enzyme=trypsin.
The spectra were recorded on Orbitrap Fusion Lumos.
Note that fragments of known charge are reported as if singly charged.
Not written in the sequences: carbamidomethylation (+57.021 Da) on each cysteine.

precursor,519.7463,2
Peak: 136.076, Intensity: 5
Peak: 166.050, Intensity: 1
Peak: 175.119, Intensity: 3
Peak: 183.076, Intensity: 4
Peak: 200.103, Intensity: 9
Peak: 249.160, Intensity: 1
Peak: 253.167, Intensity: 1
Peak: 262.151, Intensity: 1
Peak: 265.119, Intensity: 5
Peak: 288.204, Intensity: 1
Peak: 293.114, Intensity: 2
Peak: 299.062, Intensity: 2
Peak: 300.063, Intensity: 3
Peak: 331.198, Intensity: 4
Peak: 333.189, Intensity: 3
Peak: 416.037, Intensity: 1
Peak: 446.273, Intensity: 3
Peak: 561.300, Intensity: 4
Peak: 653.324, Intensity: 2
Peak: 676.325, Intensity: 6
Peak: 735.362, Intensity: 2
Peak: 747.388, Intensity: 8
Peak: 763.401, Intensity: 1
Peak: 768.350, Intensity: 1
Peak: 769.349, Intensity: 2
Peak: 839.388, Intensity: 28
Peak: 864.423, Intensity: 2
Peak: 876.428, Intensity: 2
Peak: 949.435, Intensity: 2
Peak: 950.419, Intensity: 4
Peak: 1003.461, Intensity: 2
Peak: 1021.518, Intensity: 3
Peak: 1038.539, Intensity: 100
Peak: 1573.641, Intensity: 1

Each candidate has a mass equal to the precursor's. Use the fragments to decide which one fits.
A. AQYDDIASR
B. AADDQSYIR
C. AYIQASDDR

A, peptide AQYDDIASR. Matched b and y ions per candidate: 8 for A, 2 for B and 1 for C.

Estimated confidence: firm, 99%
Marked peaks:
136.076	immonium Y
175.119	y1+
183.076	b2-NH3+
200.103	b2+
262.151	y2+
333.189	y3+
446.273	y4+
561.300	y5+
676.325	y6+
839.388	y7+
949.435	y8-H2O+
950.419	y8-NH3+